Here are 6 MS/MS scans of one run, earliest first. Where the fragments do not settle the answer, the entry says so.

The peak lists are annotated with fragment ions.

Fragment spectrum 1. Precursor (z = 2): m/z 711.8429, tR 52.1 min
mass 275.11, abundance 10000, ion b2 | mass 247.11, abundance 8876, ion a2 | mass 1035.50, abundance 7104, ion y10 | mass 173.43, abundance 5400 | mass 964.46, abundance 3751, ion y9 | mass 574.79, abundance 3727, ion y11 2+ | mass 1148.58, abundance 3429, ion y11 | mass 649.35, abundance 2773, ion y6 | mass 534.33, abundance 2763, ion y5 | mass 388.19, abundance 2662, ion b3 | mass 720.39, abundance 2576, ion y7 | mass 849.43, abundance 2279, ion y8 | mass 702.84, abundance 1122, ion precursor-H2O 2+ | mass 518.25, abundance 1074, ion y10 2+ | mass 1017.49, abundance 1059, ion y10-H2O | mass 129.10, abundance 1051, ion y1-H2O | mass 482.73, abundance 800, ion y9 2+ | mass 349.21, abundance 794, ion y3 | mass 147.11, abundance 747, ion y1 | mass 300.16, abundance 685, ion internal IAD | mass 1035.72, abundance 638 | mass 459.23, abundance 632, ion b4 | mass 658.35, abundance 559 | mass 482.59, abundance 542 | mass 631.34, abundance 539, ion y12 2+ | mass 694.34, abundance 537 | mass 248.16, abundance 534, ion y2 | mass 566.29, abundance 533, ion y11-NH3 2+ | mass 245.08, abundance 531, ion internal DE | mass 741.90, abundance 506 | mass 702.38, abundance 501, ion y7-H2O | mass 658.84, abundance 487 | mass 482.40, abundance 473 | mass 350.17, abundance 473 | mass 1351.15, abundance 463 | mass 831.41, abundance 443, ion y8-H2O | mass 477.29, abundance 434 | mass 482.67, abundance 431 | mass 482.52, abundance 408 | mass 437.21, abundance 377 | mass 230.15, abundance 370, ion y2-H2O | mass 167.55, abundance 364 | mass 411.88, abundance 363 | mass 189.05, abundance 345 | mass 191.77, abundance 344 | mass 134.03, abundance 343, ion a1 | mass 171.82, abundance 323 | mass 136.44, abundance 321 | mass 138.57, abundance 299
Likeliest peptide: C[+58.0055]IIADEAN[+0.9840]GKTTK
Match confidence: 90%
Protein: NADPH-dependent glutamate synthase (gltA, A0ABV1DFQ2)

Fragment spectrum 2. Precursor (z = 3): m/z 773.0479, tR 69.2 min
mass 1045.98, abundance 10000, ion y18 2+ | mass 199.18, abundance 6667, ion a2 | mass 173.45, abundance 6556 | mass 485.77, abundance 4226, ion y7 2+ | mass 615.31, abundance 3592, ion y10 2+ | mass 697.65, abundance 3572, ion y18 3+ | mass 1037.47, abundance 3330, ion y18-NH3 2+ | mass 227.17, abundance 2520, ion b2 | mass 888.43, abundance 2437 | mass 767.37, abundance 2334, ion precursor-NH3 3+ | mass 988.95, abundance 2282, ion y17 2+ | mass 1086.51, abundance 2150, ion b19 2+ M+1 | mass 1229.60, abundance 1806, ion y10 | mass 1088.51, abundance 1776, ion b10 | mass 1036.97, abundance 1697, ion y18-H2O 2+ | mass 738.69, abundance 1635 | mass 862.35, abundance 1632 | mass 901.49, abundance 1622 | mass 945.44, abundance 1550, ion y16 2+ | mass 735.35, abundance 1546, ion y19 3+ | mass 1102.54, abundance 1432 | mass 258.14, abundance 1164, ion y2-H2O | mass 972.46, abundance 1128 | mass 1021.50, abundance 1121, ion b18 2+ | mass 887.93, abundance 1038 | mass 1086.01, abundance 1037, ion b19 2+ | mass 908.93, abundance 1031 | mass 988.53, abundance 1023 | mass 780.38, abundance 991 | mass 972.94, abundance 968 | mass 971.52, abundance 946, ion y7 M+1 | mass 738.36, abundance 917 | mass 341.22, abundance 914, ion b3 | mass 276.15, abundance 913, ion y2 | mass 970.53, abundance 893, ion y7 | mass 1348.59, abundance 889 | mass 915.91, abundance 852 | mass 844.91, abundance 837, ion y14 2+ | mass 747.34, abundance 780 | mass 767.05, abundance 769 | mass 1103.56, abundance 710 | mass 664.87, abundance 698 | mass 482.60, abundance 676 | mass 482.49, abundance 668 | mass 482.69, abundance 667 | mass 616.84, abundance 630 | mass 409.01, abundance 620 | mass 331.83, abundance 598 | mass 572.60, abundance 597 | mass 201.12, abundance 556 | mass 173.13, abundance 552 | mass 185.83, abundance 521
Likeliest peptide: IINSNSKN[Deamidated]TDGSDYRYLVEK
Match confidence: 70%
Other contenders: IINSN[Deamidated]SKNTDGSDYRYLVEK, probability 25%
The fragments leave the site open.
Protein: Argininosuccinate lyase (GPL26_29645, A0AA41FMU1)

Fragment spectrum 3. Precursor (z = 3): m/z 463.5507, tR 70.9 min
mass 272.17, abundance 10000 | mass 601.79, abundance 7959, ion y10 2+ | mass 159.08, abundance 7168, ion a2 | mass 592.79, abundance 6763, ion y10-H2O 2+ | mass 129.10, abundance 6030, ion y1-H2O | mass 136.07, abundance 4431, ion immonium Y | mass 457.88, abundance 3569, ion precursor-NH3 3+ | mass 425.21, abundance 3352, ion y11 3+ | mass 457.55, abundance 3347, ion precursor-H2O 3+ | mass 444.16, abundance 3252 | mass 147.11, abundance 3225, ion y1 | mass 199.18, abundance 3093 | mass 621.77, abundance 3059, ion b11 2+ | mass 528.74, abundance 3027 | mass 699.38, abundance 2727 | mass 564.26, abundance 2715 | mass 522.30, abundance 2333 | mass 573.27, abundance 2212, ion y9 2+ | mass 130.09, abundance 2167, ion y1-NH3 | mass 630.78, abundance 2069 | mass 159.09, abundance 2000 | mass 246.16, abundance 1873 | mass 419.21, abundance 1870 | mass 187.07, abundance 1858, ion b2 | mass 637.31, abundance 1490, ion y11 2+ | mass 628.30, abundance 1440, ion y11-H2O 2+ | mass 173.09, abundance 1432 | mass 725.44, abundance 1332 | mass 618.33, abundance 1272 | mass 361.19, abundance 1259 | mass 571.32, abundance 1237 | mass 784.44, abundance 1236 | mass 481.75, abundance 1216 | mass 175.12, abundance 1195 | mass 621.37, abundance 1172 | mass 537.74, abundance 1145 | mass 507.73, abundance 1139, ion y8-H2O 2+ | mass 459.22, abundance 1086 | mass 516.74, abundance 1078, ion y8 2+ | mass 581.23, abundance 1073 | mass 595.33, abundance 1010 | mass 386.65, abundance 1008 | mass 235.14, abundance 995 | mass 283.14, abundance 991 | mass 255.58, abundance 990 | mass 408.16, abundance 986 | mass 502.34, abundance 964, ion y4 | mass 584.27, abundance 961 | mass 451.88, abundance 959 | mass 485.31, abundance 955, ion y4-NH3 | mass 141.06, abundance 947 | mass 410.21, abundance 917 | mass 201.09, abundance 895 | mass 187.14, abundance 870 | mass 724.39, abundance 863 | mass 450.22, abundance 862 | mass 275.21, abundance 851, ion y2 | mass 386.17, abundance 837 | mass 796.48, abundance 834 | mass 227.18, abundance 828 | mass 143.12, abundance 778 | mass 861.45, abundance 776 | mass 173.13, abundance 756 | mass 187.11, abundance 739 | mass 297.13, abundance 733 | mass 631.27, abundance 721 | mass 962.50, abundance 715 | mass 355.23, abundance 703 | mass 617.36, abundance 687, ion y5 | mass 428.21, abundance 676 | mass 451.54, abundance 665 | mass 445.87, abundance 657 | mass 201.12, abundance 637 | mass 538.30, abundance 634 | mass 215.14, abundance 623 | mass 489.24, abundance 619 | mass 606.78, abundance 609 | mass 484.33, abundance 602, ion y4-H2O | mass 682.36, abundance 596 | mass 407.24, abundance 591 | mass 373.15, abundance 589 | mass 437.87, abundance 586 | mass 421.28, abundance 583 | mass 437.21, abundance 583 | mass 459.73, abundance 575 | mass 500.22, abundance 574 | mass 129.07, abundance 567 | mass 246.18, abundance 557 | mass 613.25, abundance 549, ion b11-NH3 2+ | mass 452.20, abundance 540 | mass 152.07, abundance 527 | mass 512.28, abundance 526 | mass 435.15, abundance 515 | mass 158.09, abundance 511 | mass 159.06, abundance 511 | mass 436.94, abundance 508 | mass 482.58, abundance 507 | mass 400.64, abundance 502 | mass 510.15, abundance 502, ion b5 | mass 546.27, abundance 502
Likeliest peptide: DAGLDVYDQVKK plus a calcium ion in place of two protons (+37.947 Da), site not determined
Match confidence: 90%

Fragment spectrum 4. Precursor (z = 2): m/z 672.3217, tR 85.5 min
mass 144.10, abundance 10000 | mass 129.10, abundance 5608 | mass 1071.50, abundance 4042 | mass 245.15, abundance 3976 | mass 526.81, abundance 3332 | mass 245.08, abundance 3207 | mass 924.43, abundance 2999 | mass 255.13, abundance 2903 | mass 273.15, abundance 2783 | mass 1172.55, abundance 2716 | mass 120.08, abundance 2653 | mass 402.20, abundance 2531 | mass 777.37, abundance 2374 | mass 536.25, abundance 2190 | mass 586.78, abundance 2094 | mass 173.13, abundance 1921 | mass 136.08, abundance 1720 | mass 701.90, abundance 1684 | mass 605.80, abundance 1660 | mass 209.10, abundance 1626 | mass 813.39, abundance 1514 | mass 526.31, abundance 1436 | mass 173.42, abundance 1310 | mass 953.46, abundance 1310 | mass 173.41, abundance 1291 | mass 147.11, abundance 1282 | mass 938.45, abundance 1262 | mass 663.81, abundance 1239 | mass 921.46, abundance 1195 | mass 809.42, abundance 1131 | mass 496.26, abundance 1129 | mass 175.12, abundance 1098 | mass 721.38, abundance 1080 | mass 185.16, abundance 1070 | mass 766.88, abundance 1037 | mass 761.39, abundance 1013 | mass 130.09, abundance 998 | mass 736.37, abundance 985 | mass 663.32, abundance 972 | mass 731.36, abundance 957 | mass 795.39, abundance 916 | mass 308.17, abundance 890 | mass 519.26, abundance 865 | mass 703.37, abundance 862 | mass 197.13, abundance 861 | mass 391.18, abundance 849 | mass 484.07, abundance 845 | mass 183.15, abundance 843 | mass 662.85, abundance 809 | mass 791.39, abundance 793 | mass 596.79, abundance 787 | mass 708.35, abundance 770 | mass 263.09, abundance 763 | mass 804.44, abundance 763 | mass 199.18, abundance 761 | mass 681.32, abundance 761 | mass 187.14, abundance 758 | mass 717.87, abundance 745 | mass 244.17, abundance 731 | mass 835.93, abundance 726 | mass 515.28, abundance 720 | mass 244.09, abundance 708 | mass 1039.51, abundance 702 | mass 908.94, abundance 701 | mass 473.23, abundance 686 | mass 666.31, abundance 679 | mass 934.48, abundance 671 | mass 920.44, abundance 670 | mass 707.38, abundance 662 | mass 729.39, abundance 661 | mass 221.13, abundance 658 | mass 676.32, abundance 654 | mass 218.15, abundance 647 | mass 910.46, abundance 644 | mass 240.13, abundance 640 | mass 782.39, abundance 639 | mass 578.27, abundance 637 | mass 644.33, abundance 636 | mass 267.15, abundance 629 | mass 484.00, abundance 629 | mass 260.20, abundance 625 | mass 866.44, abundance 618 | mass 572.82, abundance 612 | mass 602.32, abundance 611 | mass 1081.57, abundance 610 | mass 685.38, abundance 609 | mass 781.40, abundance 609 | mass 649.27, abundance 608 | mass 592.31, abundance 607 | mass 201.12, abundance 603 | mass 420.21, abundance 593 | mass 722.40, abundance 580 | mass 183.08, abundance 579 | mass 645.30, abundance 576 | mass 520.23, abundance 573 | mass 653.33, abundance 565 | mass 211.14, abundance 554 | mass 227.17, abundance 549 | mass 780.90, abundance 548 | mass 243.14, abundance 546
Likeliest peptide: none found

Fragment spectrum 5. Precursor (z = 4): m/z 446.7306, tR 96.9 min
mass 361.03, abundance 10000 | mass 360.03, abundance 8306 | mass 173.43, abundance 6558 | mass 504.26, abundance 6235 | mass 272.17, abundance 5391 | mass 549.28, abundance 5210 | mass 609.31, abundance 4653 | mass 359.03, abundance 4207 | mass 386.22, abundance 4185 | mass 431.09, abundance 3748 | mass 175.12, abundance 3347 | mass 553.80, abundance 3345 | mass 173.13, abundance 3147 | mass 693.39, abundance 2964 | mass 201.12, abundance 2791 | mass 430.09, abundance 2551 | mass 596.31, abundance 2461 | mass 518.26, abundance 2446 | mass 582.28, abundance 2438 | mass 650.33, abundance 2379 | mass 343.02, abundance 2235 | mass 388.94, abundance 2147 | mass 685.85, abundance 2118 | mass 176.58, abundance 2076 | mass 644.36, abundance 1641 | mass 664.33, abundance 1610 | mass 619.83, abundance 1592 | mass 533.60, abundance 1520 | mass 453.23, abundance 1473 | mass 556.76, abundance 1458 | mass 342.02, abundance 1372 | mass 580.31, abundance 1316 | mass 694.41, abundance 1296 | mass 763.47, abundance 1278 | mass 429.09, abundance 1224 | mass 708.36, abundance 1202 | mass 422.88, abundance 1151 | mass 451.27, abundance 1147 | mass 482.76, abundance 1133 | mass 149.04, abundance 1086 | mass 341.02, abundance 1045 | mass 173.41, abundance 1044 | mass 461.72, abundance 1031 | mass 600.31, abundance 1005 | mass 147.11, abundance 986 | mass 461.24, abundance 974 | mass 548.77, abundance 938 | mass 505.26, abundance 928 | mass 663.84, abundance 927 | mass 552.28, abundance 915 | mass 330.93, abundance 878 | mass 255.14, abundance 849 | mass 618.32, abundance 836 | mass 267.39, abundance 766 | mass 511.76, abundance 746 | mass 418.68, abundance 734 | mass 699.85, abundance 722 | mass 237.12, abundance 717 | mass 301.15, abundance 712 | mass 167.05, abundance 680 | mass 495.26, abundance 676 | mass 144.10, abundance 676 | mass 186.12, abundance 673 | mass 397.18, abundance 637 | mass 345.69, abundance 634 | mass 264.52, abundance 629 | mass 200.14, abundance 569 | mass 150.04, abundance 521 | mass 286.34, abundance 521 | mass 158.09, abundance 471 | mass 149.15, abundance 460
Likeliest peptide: unassigned

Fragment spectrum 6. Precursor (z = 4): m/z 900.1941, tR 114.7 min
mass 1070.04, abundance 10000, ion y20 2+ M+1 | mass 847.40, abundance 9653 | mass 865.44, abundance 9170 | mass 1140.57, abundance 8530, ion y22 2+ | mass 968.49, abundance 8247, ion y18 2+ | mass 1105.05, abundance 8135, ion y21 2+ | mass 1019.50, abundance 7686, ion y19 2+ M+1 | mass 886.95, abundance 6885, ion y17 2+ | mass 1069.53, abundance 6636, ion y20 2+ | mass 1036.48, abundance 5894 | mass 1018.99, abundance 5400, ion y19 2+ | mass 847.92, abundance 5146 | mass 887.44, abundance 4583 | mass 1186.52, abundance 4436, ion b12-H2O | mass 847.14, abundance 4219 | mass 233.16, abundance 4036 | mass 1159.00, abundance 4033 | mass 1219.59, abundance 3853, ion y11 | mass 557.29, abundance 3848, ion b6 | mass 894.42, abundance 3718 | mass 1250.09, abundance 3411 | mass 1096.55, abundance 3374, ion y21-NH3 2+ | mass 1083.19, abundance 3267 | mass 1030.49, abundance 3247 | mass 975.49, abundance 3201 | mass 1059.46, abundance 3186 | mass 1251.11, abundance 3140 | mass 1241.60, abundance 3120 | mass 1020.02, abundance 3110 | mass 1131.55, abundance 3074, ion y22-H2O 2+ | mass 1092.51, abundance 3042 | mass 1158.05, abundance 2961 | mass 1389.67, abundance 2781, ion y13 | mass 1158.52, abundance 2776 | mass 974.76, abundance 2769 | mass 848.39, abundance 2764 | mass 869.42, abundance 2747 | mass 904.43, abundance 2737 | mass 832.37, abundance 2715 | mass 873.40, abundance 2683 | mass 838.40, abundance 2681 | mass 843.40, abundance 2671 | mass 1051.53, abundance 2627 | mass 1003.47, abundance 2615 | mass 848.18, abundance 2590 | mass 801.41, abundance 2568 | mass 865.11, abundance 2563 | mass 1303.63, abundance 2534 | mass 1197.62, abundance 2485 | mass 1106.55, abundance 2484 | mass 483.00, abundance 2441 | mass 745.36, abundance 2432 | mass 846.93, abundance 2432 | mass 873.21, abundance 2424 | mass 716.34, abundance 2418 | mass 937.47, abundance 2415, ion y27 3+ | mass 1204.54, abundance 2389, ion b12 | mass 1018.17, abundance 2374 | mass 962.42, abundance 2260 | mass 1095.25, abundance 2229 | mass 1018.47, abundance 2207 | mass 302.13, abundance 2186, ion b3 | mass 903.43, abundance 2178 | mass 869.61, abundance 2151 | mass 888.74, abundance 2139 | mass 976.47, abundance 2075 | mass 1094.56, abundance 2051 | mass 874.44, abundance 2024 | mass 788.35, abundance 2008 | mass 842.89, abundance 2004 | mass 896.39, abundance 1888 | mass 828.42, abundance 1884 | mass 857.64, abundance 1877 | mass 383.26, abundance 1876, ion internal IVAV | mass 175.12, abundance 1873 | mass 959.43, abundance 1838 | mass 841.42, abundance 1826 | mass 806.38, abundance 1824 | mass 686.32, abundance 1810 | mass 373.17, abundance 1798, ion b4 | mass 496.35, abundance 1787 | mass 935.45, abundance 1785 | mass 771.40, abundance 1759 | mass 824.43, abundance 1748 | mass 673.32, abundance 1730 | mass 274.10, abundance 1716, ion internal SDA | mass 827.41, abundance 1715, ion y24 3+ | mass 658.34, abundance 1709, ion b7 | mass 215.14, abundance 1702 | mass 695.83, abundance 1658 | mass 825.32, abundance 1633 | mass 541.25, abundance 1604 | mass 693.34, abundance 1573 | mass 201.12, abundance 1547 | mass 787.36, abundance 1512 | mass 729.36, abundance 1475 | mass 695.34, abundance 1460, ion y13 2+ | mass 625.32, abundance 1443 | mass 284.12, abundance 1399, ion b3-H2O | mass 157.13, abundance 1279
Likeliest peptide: VSDALATEDSQSLAATTYGNIVAVKEGEENSDAIK as its M+1 isotope
Match confidence: 90%
Intensity explained: 33%
Protein: MetQ/NlpA family ABC transporter substrate-binding protein (WMQ36_22105, A0ABV1DBB4)

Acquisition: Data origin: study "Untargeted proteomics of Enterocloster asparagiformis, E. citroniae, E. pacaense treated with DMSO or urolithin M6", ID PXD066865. Cleavage enzyme: trypsin. Instrument of acquisition: Orbitrap Fusion.